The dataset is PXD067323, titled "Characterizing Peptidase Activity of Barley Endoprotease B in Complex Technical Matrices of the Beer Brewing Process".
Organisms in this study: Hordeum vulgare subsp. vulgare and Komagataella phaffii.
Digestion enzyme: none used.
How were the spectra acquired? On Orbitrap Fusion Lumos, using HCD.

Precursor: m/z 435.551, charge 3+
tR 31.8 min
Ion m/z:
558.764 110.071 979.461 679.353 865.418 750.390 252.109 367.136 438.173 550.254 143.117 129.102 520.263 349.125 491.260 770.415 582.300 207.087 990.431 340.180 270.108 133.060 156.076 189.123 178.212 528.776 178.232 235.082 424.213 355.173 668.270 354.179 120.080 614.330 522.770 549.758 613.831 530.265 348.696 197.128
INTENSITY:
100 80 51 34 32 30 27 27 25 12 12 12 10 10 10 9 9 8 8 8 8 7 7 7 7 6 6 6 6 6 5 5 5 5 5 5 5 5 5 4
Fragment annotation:
189.123: y2 +LG
614.330: y6
770.415: y8 +GV
252.109: b2 +HN
367.136: b3 +D
438.173: b4 +A
424.213: b8²⁺
558.764: b11²⁺ +PGD
235.082: b2-NH3
349.125: b3-H2O
549.758: b11-H2O²⁺
550.254: b11-NH3²⁺
270.108: internal PGD
110.071: immonium H
Call: HNDAPGVRPGDLG, probability 99%
Theoretical neutral mass: 1303.6269 Da; Explained intensity: 52%; Bond coverage: 7 of 12; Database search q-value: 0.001; Protein's organism: Hordeum vulgare; Observed mass: 1303.631 Da; Order not shown by the fragments: H1-N2, G6-V7, P9-D11, L12-G13